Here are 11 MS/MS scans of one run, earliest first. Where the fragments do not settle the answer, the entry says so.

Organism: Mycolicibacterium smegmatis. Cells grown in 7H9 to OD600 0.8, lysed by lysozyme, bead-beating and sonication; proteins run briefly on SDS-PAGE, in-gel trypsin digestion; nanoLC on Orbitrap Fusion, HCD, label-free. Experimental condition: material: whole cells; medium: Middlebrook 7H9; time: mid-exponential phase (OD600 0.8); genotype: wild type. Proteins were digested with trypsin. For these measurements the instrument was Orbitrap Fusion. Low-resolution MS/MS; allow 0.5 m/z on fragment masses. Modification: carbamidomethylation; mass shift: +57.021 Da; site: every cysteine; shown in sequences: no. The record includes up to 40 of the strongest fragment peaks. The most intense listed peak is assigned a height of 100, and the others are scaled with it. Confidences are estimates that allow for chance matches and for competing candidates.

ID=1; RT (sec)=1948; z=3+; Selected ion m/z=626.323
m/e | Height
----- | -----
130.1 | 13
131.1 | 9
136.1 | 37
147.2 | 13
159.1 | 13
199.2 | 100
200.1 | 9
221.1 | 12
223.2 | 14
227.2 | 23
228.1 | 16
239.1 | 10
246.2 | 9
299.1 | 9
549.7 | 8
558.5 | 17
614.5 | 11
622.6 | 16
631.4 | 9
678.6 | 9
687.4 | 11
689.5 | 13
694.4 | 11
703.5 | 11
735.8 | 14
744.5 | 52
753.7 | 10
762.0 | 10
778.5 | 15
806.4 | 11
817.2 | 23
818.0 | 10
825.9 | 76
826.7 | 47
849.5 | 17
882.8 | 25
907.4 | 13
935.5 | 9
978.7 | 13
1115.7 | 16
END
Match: LIYNEEHEAFRQTVK (confidence 99%)
Monoisotopic mass: 1875.9479 Da
Order not shown by the fragments: R11-T13
Peak assignments: {"147.2": "y1", "246.2": "y2", "631.4": "y5", "778.5": "y6", "849.5": "y7", "978.7": "y8", "1115.7": "y9", "558.5": "y9++", "687.4": "y11++", "744.5": "y12++", "825.9": "y13++", "882.8": "y14++", "227.2": "b2", "130.1": "y1-NH3", "199.2": "a2", "136.1": "imm Y"}

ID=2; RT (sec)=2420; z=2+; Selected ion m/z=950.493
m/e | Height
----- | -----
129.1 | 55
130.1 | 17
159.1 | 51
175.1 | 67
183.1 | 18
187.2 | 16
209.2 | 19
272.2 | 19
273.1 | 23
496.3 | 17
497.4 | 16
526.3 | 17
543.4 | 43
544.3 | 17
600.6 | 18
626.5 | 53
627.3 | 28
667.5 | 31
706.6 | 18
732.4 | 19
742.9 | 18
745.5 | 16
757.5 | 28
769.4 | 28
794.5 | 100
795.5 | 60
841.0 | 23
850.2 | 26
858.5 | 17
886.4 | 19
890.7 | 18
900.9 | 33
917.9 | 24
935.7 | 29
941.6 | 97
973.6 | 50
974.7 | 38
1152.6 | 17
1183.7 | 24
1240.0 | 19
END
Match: GSQLGAWASQQSRPIASR (confidence 90%)
Monoisotopic mass: 1898.9711 Da
Order not shown by the fragments: G1-Q3, L4-S9, Q10-R13, P14-S17
Peak assignments: {"175.1": "y1", "543.4": "y5", "273.1": "b3", "858.5": "b9", "526.3": "y5-NH3", "769.4": "y7-NH3", "496.3": "b6-H2O", "1183.7": "b12-H2O or y11-NH3", "941.6": "precursor-H2O++", "159.1": "imm W", "544.3": "y5 13C"}

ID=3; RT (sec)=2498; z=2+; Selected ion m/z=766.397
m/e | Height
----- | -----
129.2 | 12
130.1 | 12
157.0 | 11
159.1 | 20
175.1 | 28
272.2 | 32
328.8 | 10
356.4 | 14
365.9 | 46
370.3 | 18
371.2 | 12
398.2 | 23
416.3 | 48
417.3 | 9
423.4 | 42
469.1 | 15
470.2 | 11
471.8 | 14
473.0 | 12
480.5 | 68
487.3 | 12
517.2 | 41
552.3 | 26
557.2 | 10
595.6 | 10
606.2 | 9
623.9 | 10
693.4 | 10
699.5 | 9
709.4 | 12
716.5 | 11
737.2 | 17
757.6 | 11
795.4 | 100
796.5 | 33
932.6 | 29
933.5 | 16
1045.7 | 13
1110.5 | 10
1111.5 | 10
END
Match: NGDTVIHPPSLEPR (confidence 99%)
Monoisotopic mass: 1530.7791 Da
Order not shown by the fragments: N1-V5, P8-E12
Peak assignments: {"175.1": "y1", "272.2": "y2", "795.4": "y7", "398.2": "y7++", "932.6": "y8", "1045.7": "y9", "487.3": "b5", "370.3": "b4-H2O", "709.4": "y13++ or a7", "757.6": "precursor-H2O++", "796.5": "y7 13C", "933.5": "y8 13C"}

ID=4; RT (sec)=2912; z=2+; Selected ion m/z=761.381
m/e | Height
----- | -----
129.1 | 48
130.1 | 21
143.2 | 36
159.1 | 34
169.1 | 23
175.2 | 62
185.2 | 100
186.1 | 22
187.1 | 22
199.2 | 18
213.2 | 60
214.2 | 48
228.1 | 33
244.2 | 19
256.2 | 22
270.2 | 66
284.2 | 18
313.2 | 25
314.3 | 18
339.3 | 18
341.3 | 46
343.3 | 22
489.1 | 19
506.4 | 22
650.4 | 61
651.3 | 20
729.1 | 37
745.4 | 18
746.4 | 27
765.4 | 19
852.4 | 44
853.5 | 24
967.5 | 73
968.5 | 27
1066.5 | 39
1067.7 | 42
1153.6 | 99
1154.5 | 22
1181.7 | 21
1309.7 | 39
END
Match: LVGVSVDSDGSPAYR (confidence 99%)
Monoisotopic mass: 1520.7471 Da
Order not shown by the fragments: L1-V2, G10-S11, P12-Y14
Peak assignments: {"175.2": "y1", "506.4": "y4", "650.4": "y6", "765.4": "y7", "852.4": "y8", "967.5": "y9", "1066.5": "y10", "1153.6": "y11", "1309.7": "y13", "213.2": "b2", "270.2": "b3", "185.2": "a2", "341.3": "a4", "651.3": "y6 13C", "853.5": "y8 13C", "968.5": "y9 13C", "1154.5": "y11 13C"}

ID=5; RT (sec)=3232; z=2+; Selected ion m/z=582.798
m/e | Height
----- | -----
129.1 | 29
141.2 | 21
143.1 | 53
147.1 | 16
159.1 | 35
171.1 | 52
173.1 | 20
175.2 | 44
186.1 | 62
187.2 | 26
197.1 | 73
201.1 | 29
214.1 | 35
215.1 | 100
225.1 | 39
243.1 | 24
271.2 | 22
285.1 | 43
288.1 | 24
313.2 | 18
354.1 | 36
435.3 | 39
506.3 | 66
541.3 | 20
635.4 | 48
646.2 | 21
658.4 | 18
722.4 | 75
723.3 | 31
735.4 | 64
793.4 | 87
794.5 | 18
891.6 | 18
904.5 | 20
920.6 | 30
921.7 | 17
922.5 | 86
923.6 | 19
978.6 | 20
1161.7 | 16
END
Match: ELEASEAFIR (confidence 99%)
Monoisotopic mass: 1163.5823 Da
Order not shown by the fragments: E1-L2
Peak assignments: {"175.2": "y1", "288.1": "y2", "435.3": "y3", "506.3": "y4", "635.4": "y5", "722.4": "y6", "793.4": "y7", "922.5": "y8", "243.1": "b2", "271.2": "y2-NH3", "904.5": "y8-H2O", "225.1": "b2-H2O", "354.1": "b3-H2O", "215.1": "a2", "723.3": "y6 13C", "794.5": "y7 13C", "923.6": "y8 13C"}

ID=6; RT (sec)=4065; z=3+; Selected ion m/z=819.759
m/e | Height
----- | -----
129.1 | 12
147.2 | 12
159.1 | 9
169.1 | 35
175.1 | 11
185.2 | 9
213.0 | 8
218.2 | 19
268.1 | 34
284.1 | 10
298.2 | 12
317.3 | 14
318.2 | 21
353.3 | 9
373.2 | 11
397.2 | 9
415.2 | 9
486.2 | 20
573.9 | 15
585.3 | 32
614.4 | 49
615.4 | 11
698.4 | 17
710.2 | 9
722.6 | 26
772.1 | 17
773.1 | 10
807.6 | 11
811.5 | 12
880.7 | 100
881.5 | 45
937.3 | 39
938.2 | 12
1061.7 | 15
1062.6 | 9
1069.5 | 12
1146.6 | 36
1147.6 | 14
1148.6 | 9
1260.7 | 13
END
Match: SDDPAVIPGGPEVRPALGDPAEVAK (confidence 90%)
Monoisotopic mass: 2456.2547 Da
Order not shown by the fragments: S1-D3, P8-D19, P20-E22
Peak assignments: {"147.2": "y1", "218.2": "y2", "317.3": "y3", "159.1": "y3++", "614.4": "y6", "880.7": "y18++", "937.3": "y19++", "318.2": "b3", "415.2": "b4", "486.2": "b5", "585.3": "b6", "698.4": "b7", "129.1": "y1-H2O", "1061.7": "y22-H2O++", "185.2": "b2-H2O", "397.2": "b4-H2O", "175.1": "a2", "615.4": "y6 13C"}

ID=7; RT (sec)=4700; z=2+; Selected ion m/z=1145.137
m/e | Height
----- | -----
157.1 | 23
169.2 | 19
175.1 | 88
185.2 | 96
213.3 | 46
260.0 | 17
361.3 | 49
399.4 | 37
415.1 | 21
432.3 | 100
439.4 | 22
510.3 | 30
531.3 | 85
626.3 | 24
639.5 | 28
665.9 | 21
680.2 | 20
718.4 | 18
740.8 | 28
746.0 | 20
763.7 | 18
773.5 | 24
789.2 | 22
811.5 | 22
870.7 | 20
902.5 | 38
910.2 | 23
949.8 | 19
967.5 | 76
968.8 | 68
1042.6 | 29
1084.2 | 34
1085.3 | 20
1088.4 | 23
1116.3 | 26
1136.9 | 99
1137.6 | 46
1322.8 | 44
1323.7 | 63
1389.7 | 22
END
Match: RLEVSLPGDLAIGGGGGAAAPGVVR (confidence 90%)
Monoisotopic mass: 2288.2601 Da
Order not shown by the fragments: R1-E3, V4-D9, L10-G17, A18-V24
Peak assignments: {"175.1": "y1", "740.8": "y8", "1322.8": "y16", "399.4": "b3", "967.5": "b9", "157.1": "y1-H2O", "510.3": "y5-NH3", "949.8": "b9-H2O"}

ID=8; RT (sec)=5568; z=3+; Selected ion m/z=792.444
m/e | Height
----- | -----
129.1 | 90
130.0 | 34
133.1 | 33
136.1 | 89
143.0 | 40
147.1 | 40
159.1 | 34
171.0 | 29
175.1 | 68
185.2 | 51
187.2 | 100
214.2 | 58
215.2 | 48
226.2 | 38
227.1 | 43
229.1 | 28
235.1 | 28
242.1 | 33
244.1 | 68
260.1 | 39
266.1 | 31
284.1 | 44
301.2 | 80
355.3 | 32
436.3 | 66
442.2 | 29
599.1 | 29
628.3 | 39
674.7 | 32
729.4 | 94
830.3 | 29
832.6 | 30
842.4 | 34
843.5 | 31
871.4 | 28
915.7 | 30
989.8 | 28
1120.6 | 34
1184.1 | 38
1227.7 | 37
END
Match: QLLPAEHTAVATIGVAELTEAIK (confidence 60%)
Peak assignments: {"147.1": "y1", "260.1": "y2", "242.1": "b2", "355.3": "b3", "129.1": "y1-H2O", "442.2": "y4-H2O", "214.2": "a2", "674.7": "y20+++ or y6"}

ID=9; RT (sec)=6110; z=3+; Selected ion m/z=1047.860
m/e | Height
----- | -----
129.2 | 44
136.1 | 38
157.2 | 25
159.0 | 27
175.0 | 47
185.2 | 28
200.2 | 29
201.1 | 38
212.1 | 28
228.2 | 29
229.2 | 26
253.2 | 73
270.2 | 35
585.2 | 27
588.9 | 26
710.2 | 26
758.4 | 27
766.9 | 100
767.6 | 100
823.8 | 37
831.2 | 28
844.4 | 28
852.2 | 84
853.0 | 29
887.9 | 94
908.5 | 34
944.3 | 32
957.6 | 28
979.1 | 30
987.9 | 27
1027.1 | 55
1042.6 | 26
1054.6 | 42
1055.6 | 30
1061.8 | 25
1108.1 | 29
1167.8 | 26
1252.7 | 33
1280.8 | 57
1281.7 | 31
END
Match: IRPSTIAAEDLLHDIGAISM(ox)IGSDAQAM(ox)GR (confidence 90%)
Monoisotopic mass: 3140.5594 Da
Order not shown by the fragments: I1-R2, P3-D10, H13-D14, S19-I21, G22-G29
Peak assignments: {"175.0": "y1", "908.5": "y9", "270.2": "b2", "1054.6": "b10", "1167.8": "b11", "1280.8": "b12", "766.9": "b14++", "823.8": "b15++", "852.2": "b16++", "887.9": "b17++", "944.3": "b18++", "157.2": "y1-H2O", "253.2": "b2-NH3", "987.9": "y19++ or b19++", "1055.6": "b10 13C", "1281.7": "b12 13C"}

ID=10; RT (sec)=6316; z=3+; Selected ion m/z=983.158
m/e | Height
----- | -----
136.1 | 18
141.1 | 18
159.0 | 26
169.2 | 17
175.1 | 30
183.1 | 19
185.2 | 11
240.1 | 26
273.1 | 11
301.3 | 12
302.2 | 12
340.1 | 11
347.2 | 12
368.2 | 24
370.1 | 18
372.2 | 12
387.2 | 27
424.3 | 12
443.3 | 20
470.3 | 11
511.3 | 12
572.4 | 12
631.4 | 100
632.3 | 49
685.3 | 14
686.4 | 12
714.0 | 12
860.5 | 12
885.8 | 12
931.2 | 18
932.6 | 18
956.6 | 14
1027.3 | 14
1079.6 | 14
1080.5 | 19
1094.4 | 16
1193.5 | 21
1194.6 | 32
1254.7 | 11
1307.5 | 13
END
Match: VGAFGTGLVTAVSNPAAQIDFANDPFPDR (confidence 60%)
Peak assignments: {"175.1": "y1", "387.2": "y3", "631.4": "y5", "860.5": "y7", "1193.5": "y10", "273.1": "y2-NH3", "370.1": "y3-NH3", "685.3": "b8-H2O", "956.6": "b11-H2O", "347.2": "a4", "632.3": "y5 13C"}

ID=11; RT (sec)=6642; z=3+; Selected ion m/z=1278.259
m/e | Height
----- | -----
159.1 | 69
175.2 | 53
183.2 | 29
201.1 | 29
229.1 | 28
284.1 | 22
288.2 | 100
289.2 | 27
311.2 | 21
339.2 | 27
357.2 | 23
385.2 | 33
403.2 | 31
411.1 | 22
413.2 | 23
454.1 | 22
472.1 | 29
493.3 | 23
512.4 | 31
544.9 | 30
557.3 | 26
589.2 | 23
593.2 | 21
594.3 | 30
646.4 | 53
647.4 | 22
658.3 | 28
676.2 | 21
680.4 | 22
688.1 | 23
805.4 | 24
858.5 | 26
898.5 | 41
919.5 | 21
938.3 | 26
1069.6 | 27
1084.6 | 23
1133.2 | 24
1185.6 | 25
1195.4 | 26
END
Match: DTWSDAEATPPTAPEPDGLEQAASPLTWFANYDIR (confidence 90%)
Monoisotopic mass: 3831.7540 Da
Order not shown by the fragments: D1-A6, A8-L26, F29-A30, N31-D33
Peak assignments: {"175.2": "y1", "288.2": "y2", "680.4": "y5", "898.5": "y7", "1084.6": "y8", "1185.6": "y9", "676.2": "b6", "805.4": "b7", "385.2": "b3-H2O", "472.1": "b4-H2O", "658.3": "b6-H2O", "403.2": "b3 or y3", "159.1": "imm W"}